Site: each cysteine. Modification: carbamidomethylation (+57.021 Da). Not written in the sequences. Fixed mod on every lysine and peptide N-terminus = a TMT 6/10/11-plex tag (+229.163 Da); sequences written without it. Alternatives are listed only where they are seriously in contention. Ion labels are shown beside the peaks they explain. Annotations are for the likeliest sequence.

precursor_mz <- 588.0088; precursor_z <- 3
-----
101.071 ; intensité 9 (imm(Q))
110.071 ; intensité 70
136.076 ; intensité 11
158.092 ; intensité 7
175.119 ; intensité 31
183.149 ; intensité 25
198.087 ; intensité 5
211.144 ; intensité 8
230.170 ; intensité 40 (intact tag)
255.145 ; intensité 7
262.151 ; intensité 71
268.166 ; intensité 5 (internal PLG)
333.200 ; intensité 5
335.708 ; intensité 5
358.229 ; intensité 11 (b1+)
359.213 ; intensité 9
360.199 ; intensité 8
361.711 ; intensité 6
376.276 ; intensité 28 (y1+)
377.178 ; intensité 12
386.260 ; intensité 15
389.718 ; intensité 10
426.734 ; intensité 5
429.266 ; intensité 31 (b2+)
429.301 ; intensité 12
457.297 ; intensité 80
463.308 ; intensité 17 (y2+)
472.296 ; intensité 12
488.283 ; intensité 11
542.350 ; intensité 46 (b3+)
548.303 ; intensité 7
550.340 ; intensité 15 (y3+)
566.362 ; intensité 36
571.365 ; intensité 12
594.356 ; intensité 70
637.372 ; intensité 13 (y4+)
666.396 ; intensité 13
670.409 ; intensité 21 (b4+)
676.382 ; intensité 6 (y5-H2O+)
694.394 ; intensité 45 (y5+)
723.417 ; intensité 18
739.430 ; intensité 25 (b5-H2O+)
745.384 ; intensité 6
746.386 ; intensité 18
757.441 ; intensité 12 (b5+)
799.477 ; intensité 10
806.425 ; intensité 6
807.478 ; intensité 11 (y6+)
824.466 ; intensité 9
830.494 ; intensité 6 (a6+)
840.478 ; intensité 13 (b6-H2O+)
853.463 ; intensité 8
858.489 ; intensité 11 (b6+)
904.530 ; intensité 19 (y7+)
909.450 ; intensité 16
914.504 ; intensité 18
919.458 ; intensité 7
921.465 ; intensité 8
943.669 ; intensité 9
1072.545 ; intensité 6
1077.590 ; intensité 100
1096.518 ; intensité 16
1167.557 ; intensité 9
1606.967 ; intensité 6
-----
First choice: QALQSTPLGSSSK
Match confidence: 0.99
Chemical formula: C70[13C]8H134N18[15N]2O25
Calculated mass: 1761.0038 Da
Precursor error: +0.4 ppm
Matched intensity: 32%
Bonds covered: 12 of 12
Source protein: Protein transport protein Sec16A (SEC16A, O15027)
Species: Homo sapiens
Neutral mass: 1761.005 Da
Residues whose order the peaks leave open: none

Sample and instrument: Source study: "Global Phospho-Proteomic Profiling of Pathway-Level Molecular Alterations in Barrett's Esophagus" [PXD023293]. Species sampled: Homo sapiens. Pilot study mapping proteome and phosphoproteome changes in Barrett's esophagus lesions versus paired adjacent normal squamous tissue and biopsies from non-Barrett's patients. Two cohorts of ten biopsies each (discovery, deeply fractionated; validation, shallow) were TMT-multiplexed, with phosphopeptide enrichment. Experimental condition: material: esophageal biopsy; multiplexed: Barrett's esophagus, paired adjacent normal and non-Barrett's control biopsies. The proteins underwent trypsin digestion. Mass spectrometer used: Q Exactive HF-X. Multiply charged fragments may be listed at their singly charged m/z, since the data were charge-deconvoluted.